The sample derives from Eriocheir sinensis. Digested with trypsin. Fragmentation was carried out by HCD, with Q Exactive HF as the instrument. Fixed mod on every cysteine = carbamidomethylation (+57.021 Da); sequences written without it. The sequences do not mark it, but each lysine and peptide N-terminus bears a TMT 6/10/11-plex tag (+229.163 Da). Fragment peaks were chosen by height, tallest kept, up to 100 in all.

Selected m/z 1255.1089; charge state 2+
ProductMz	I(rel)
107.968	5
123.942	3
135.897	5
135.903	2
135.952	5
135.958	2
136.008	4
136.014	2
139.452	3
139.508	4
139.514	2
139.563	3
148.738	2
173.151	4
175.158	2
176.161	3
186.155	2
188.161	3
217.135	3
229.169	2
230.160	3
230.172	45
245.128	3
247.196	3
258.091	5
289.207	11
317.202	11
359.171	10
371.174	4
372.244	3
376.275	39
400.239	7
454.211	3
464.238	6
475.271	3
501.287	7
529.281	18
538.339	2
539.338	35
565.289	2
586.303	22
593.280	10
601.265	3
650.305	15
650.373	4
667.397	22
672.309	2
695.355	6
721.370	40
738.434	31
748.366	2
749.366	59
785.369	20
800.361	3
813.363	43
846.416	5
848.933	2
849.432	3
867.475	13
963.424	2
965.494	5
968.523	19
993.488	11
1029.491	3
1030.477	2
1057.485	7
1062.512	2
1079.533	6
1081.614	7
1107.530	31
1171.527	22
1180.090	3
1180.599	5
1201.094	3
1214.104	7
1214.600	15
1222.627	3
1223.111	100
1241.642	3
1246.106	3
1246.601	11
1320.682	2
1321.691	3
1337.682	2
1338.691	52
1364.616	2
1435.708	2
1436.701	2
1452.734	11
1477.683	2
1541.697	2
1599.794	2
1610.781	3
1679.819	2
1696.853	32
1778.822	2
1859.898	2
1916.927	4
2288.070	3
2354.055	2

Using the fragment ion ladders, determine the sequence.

The precursor is at m/z 1255.1089, its charge is 2+, and its neutral mass is 2508.203 Da.

y ions read from the C-terminal end; the starting point is water plus a proton (19.018):
y1 376.275: +357.257 = K(+229.16)
y2 539.338: +163.063 = Y
y3 667.397: +128.059 = Q
y4 738.434: +71.037 = A
y5 867.475: +129.041 = E
y6 968.523: +101.048 = T
y7 1081.614: +113.091 = L/I
y8 1241.642: +160.028 = C(+57.02)
y9 1338.691: +97.049 = P
y10 1452.734: +114.043 = N
y11 1599.794: +147.060 = F
y12 1696.853: +97.059 = P
y14 1916.927: +220.074 = a gap that could be G + Y
From the last y ion up to MH+: 592.28 = a gap, not read here

Series: b; read from: N-terminus; start: a proton (1.007):
b1 317.202: +316.195 = S with the terminal +229.16
b2 464.238: +147.036 = M(+15.99)
b3 593.280: +129.042 = E
b4 650.305: +57.025 = G
b5 813.363: +163.058 = Y
b7 1057.485: +244.122 = a gap that could be F + P, or L/I + M
b8 1171.527: +114.042 = N
b? 1541.697: +370.170 = a gap, not read here

This spectrum was matched to SM[Oxidation]EGYPFNPCLTEAQYK, which has a computed mass of 2508.207 Da. Caveat: nothing in these steps tells L from I.

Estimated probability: 99%
Peak assignments:
  217.135 internal PF-CO
  230.172 whole tag
  245.128 internal PF
  258.091 internal PC
  289.207 a(1)
  317.202 b(1)
  359.171 internal PFN
  371.174 internal PCL
  376.275 y(1)
  400.239 b(2)-CH4SO
  464.238 b(2)
  529.281 b(3)-CH4SO
  539.338 y(2)
  565.289 a(3)
  586.303 b(4)-CH4SO
  593.280 b(3)
  601.265 internal PCLTE
  650.305 b(4)
  650.373 y(3)-NH3
  667.397 y(3)
  738.434 y(4)
  749.366 b(5)-CH4SO
  785.369 a(5)
  813.363 b(5)
  846.416 b(6)-CH4SO
  848.933 y(12)++
  849.432 y(12)++ M+1
  867.475 y(5)
  968.523 y(6)
  993.488 b(7)-CH4SO
  1029.491 a(7)
  1057.485 b(7)
  1081.614 y(7)
  1107.530 b(8)-CH4SO
  1171.527 b(8)
  1223.111 p-CH4SO++
  1241.642 y(8)
  1246.106 p-H2O++
  1246.601 p-NH3++
  1320.682 y(9)-H2O
  1321.691 y(9)-H2O M+1
  1338.691 y(9)
  1364.616 b(10)-CH4SO
  1435.708 y(10)-NH3
  1436.701 y(10)-NH3 M+1
  1452.734 y(10)
  1541.697 b(11)
  1599.794 y(11)
  1679.819 y(12)-NH3
  1696.853 y(12)
  1778.822 b(14)-CH4SO
  1916.927 y(14)